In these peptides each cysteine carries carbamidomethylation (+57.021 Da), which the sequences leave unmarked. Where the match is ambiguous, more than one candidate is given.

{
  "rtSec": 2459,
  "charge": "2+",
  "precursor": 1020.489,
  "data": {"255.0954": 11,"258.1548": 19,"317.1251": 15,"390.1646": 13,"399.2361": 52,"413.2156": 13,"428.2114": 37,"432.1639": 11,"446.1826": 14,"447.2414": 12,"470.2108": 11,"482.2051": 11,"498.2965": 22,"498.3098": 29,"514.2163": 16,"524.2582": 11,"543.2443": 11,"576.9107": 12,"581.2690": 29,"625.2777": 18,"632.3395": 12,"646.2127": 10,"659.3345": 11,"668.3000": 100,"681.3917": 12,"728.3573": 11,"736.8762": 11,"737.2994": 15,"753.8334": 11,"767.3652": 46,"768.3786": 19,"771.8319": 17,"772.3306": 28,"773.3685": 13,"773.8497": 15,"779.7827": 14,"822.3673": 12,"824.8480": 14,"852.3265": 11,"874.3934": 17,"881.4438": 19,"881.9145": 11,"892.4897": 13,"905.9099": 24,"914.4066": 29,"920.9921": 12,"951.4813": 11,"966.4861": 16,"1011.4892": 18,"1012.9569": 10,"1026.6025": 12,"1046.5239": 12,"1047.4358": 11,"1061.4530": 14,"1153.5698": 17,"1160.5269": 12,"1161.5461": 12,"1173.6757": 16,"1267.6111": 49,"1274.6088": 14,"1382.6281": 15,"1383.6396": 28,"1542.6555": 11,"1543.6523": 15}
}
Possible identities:
#1 IVWVCDGGCLLVSGFDSR: 99%
Formula: C89H138N24O27S2
Monoisotopic mass: 2038.9605 Da
Bonds covered: 11 of 17
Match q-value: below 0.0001
Source protein: Coronin-7 (Coro7, Q9D2V7)
Protein's organism: Mus musculus
Neutral mass: 2038.963 Da
Stretches of unproven order: I1-V2, G14-R18
Identified fragments:
399.2361 → b3
446.1826 → int(WVC)
498.3098 → b4
581.2690 → y5
668.3000 → y6
767.3652 → y7
771.8319 → y14^2+
772.3306 → y14^2+ M+1
773.3685 → b6
905.9099 → y16-NH3^2+
914.4066 → y16^2+
1011.4892 → p-H2O^2+
1047.4358 → b9
1153.5698 → y10
1160.5269 → b10
1267.6111 → y12
1382.6281 → y13
1542.6555 → y14
1543.6523 → y14 M+1

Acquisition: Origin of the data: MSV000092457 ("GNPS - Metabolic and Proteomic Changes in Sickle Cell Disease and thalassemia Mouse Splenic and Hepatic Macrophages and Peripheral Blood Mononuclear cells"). Species: Mus musculus. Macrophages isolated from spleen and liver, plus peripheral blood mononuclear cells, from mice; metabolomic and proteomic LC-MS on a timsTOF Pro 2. Experimental condition: material: spleen macrophages; health: beta-thalassemia; genotype: Hbbth3/+ (heterozygous beta1/beta2 globin deletion). The proteins had been digested by trypsin. Which instrument? timsTOF Pro 2.